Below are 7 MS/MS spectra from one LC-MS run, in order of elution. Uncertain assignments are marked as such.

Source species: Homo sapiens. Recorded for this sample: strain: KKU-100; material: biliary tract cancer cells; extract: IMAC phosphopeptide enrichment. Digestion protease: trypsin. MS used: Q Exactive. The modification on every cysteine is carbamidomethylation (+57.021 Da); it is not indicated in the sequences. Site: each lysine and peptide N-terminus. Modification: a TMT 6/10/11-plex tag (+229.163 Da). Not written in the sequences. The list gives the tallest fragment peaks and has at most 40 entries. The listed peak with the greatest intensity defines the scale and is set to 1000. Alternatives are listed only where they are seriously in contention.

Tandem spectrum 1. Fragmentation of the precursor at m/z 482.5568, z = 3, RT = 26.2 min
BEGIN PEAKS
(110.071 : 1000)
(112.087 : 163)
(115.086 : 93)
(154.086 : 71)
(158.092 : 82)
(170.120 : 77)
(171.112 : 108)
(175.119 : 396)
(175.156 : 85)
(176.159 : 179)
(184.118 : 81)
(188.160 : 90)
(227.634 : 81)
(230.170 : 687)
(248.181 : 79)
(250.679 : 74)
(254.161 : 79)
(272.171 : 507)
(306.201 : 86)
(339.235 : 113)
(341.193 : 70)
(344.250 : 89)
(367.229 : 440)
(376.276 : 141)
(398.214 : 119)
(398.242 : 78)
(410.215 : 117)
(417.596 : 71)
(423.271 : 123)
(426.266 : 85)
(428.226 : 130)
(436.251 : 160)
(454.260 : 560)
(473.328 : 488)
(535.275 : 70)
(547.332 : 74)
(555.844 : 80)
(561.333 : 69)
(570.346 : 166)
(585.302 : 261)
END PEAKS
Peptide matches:
1. HSMPTHSS(+79.97)PR, 95%
Explained intensity: 65%
Protein: CLIP-associating protein 2 (CLASP2, O75122)
Observed mass: 1444.649 Da
Residues the ladder does not order: P4-S8
Annotation:
immonium H: 110.071
immonium R-NH3: 112.087
y1-NH3: 158.092
y1: 175.119
b1++: 184.118
b2++: 227.634
cleaved tag: 230.170
y2-H2O: 254.161
y2: 272.171
a1: 339.235
y3-H3PO4: 341.193
b1: 367.229
a2: 426.266
y4-H3PO4: 428.226
b2-H2O: 436.251
b2: 454.260
b3: 585.302

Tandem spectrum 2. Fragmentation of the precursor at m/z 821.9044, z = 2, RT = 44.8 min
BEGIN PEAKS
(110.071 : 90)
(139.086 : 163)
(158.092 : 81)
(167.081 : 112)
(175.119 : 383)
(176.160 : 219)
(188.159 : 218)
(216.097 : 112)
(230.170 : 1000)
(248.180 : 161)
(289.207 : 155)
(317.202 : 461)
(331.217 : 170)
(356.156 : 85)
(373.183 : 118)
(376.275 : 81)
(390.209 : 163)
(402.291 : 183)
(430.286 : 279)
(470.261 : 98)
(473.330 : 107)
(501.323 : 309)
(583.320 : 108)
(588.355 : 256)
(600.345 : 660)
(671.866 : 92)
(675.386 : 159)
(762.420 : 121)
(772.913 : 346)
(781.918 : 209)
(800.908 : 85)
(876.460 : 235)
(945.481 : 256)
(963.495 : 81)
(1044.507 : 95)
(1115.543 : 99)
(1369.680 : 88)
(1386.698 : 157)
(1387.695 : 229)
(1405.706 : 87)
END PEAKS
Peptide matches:
1. SLASSSNS(+79.97)PISQR, 99%
Explained intensity: 70%
Protein: Oxysterol-binding protein-related protein 11 (OSBPL11, Q9BXB4)
Observed mass: 1641.794 Da
Residues the ladder does not order: P9-I10, S11-Q12
Annotation:
y1-NH3: 158.092
y1: 175.119
internal SQ: 216.097
cleaved tag: 230.170
a1: 289.207
b1: 317.202
y3-NH3: 373.183
y3: 390.209
a2: 402.291
b2: 430.286
a3: 473.330
b3: 501.323
y5-NH3: 583.320
b4: 588.355
y5: 600.345
b5: 675.386
b6: 762.420
prec-H3PO4++: 772.913
b7: 876.460
b8-H3PO4: 945.481
y10-H3PO4: 1044.507
y11-H3PO4: 1115.543

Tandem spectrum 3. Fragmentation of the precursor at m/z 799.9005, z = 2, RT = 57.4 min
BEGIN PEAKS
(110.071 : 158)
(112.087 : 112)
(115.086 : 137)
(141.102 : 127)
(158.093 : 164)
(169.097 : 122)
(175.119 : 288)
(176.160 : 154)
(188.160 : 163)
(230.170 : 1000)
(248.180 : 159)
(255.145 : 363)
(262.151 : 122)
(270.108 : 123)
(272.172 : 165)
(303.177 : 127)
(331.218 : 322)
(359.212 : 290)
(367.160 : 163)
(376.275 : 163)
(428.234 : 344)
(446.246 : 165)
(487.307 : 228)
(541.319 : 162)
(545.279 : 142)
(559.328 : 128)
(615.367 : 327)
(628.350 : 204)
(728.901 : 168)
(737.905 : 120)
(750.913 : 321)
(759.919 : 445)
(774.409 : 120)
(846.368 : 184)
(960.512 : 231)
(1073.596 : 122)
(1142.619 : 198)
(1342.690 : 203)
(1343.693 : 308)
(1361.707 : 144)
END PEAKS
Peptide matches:
1. ES(+79.97)LSVGGTSVTPR, 99%
Explained intensity: 51%
Protein: TBC1 domain family member 4 (TBC1D4, O60343)
Observed mass: 1597.786 Da
Residues the ladder does not order: S4-V5, G6-T11
Annotation:
immonium R-NH3: 112.087
y1-NH3: 158.093
y1: 175.119
cleaved tag: 230.170
y2-NH3: 255.145
y2: 272.172
a1: 331.218
b1: 359.212
b2-H3PO4: 428.234
b3-H3PO4: 541.319
b4-H3PO4: 628.350
prec-H3PO4++: 750.913
y8: 774.409
y10: 960.512
y11: 1073.596
y12-H3PO4: 1142.619

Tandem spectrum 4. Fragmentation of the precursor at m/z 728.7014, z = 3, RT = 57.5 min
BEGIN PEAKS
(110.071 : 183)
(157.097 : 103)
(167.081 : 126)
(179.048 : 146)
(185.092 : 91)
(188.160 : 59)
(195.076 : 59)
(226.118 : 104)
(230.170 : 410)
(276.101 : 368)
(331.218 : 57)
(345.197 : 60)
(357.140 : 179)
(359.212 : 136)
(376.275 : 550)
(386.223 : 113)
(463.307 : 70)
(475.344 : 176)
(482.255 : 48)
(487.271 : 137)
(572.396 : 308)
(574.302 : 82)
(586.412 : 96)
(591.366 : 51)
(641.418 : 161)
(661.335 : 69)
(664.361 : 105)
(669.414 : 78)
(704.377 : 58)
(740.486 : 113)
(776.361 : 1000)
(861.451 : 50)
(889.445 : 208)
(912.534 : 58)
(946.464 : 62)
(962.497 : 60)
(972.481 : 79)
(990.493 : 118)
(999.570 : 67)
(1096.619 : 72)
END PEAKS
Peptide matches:
1. EQSSDLTPSGDVS(+79.97)PVK, 99%
Explained intensity: 73%
Protein: Microprocessor complex subunit DGCR8 (DGCR8, Q8WYQ5)
Observed mass: 2183.082 Da
Residues the ladder does not order: P8-S13
Annotation:
internal PS-CO: 157.097
internal PS-H2O: 167.081
internal PS: 185.092
cleaved tag: 230.170
a1: 331.218
internal PSGD: 357.140
b1: 359.212
y1: 376.275
y2: 475.344
b2: 487.271
y3: 572.396
b3: 574.302
y4-H3PO4: 641.418
b4: 661.335
y5-H3PO4: 740.486
b5: 776.361
a6: 861.451
b6: 889.445
y7-H3PO4: 912.534
a7: 962.497
b7-H2O: 972.481
b7: 990.493
y8-H3PO4: 999.570
y9-H3PO4: 1096.619

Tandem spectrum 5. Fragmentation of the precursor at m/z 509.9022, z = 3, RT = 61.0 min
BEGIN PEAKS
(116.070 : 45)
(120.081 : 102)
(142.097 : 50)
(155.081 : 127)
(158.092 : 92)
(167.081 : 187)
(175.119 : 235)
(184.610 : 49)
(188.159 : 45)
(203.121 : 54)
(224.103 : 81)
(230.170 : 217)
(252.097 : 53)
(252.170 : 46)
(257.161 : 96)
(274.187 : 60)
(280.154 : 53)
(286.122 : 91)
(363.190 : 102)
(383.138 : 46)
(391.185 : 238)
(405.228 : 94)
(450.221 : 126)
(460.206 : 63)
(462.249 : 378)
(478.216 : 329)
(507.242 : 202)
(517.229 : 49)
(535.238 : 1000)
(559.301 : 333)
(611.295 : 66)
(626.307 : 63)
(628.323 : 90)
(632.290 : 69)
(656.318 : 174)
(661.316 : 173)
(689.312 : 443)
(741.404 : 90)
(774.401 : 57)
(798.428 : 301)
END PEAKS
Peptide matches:
1. CSGPGLS(+79.97)PGMVR at M+1, 75%
2. none of these, 25%
Observed mass: 1526.685 Da (M+1 peak)
Annotation:
y1-NH3: 158.092
y1: 175.119
cleaved tag: 230.170
y2-NH3: 257.161
y2: 274.187
y5++: 280.154
internal PGM: 286.122
y3: 405.228
y4: 462.249
y10-NH3++: 517.229
y5: 559.301
y6-H3PO4: 628.323
y7-H3PO4: 741.404
y8-H3PO4: 798.428

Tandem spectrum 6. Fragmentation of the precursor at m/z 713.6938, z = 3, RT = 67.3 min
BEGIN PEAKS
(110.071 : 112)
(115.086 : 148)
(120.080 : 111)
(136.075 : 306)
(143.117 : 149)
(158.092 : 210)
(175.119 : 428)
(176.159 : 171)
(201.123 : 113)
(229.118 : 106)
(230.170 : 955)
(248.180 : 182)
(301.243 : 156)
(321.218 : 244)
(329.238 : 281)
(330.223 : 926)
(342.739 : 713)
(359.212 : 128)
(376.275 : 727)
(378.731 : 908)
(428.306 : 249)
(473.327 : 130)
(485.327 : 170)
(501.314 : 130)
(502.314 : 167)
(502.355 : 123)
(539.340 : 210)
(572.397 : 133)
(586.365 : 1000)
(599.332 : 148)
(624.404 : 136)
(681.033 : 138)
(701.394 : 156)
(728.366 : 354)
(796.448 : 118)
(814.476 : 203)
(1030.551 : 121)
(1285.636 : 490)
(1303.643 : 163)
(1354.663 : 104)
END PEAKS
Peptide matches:
1. VVGRN(+0.98)GES(+79.97)SELDLQGIR, 90%
Explained intensity: 57%
Protein: Protein canopy homolog 2 (CNPY2, Q9Y2B0)
Observed mass: 2138.060 Da
Residues the ladder does not order: G6-S8, S9-E10, L13-I16
Annotation:
y1-NH3: 158.092
y1: 175.119
internal LD-CO: 201.123
internal LD: 229.118
cleaved tag: 230.170
a1: 301.243
b4++: 321.218
b1: 329.238
b5++: 378.731
b2: 428.306
b3: 485.327
y5: 586.365
b4-NH3: 624.404
prec-H3PO4+++: 681.033
y6: 701.394
b12-H3PO4++: 728.366
b6-NH3: 796.448
y7: 814.476
y9: 1030.551
y12-H3PO4: 1285.636

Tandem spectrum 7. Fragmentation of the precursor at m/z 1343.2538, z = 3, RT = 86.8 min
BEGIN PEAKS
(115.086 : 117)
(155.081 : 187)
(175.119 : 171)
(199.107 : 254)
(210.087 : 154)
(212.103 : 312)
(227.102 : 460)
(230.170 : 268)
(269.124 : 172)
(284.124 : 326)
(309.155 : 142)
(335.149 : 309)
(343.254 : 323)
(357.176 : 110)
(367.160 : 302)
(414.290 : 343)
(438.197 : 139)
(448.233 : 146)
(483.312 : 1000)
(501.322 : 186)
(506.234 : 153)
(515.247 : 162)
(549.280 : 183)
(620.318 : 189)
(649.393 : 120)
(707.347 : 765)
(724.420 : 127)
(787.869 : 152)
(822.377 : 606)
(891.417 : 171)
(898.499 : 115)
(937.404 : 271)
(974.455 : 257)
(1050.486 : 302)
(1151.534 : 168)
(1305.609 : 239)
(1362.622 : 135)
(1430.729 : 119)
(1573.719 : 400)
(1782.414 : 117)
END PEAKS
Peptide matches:
1. LASPS(+79.97)GS(+79.97)TSSGLEVVAPEGTS(+79.97)APGGGPGTLDDSATICR, 20%
2. LASPS(+79.97)GS(+79.97)TSSGLEVVAPEGT(+79.97)SAPGGGPGTLDDSATICR, 15%
3. LAS(+79.97)PSGS(+79.97)T(+79.97)SSGLEVVAPEGTSAPGGGPGTLDDSATICR, 15%
4. LASPS(+79.97)GS(+79.97)TS(+79.97)SGLEVVAPEGTSAPGGGPGTLDDSATICR, 10%
5. none of these, 40%
Observed mass: 4026.740 Da
Annotation for the first candidate:
internal PG: 155.081
y1: 175.119
internal PE-CO: 199.107
internal PGG: 212.103
internal PE: 227.102
cleaved tag: 230.170
internal PGGG: 269.124
internal PEG: 284.124
y2: 335.149
b1: 343.254
b2: 414.290
y3: 448.233
b3-H2O: 483.312
b3: 501.322
y4: 549.280
y5: 620.318
y6: 707.347
b6-H3PO4: 724.420
y7: 822.377
b7-H3PO4: 891.417
y8: 937.404
y9: 1050.486
y10: 1151.534
y12: 1305.609
y13: 1362.622
y16: 1573.719